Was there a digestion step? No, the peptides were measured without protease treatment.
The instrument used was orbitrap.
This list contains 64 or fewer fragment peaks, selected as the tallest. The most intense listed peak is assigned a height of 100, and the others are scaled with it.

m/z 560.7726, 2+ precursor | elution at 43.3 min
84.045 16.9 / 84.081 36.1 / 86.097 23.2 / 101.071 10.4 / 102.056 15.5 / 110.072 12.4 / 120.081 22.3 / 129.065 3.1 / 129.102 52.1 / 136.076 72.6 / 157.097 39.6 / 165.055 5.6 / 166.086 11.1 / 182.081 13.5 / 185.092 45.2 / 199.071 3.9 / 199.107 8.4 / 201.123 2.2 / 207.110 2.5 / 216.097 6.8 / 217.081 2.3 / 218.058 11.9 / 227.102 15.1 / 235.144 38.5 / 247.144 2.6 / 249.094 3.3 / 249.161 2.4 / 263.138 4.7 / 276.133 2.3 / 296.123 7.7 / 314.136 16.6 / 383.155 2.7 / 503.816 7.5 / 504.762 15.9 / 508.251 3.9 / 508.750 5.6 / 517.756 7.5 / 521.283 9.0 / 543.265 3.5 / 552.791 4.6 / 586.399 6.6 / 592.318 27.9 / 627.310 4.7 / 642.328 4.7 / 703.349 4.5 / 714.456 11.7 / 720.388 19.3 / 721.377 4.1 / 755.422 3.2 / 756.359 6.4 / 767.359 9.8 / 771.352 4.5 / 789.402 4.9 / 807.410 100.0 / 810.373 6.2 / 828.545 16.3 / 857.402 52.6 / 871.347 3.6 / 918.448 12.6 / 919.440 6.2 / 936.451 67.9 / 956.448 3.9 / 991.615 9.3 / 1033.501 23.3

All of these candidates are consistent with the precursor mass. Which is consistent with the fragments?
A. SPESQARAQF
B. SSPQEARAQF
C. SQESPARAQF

SPESQARAQF (A). Matched b and y ions per candidate: 10 for A, 6 for B and 6 for C.

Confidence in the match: 99%
Fragment assignments: 807.41 (y7), 936.45 (y8), 185.09 (b2), 157.10 (a2), 592.32 (y5), 1033.50 (y9), 120.08 (immonium F), 720.39 (y6), 84.05 (immonium E-H2O), 314.14 (b3), 102.06 (immonium E), 227.10 (internal PE), 918.45 (y8-H2O), 166.09 (y1), 101.07 (immonium Q), 521.28 (y4), 199.11 (internal PE-CO), 296.12 (b3-H2O), 216.10 (internal SQ), 756.36 (b7), 919.44 (y8-NH3), 810.37 (b8-NH3), 508.75 (y9-NH3++), 789.40 (y7-H2O), 703.35 (y6-NH3), 508.25 (y9-H2O++), 199.07 (internal ES-H2O), 383.16 (b4-H2O), 276.13 (y2-H2O), 217.08 (internal ES)